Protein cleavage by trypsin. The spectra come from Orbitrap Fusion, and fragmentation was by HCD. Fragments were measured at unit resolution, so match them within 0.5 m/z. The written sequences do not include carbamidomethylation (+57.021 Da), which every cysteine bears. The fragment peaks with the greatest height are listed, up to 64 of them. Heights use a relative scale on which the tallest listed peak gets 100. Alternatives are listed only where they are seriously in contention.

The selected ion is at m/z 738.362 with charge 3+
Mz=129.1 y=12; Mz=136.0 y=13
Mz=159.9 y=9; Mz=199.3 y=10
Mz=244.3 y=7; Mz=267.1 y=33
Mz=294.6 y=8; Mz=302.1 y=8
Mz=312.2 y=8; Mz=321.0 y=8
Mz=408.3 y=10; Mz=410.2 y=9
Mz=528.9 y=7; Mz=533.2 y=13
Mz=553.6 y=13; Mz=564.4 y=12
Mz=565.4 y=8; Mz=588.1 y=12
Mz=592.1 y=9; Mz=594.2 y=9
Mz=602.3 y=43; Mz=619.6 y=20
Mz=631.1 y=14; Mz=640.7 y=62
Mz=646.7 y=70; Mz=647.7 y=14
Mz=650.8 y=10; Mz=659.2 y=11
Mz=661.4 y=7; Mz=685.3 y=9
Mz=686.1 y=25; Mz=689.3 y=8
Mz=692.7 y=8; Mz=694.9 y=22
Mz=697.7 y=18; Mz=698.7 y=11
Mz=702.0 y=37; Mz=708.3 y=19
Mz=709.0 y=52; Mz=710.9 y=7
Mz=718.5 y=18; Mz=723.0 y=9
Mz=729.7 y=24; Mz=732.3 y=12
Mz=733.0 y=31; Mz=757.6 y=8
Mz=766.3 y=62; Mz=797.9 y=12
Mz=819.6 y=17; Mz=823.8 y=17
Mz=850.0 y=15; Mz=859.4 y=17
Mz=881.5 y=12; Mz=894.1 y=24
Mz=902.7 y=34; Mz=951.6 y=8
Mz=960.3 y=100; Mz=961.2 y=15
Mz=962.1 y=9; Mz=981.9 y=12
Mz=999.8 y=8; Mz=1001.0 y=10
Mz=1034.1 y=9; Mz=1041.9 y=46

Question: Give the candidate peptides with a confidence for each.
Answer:
* MYDSADKGSRPADLSPALYR: firm, 99%

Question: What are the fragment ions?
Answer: imm(Y) = 136.0; a(2) = 267.1; b(3) or y(7)++ = 410.2; y(17)+++ or y(5)-NH3 = 602.3; b(12)++ or y(18)+++ = 640.7; y(19)+++ = 694.9; b(13)++ = 697.7; y(13)++ = 702.0; y(14)++ = 766.3; b(15)++ = 797.9; y(7) = 819.6; y(15)++ = 823.8; y(16)++ = 859.4; y(17)++ = 902.7; y(18)++ = 960.3; y(19)++ = 1041.9

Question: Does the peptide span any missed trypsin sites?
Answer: Count: 1. Location: after K7.

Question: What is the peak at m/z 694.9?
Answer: Peak m/z 694.9 -> y(19)+++: the last 19 residues (YDSADKGSRPADLSPALYR), charge 3+.

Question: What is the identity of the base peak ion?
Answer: The signal at m/z 960.3 is annotated y(18)++: the last 18 residues (DSADKGSRPADLSPALYR), charge 2+.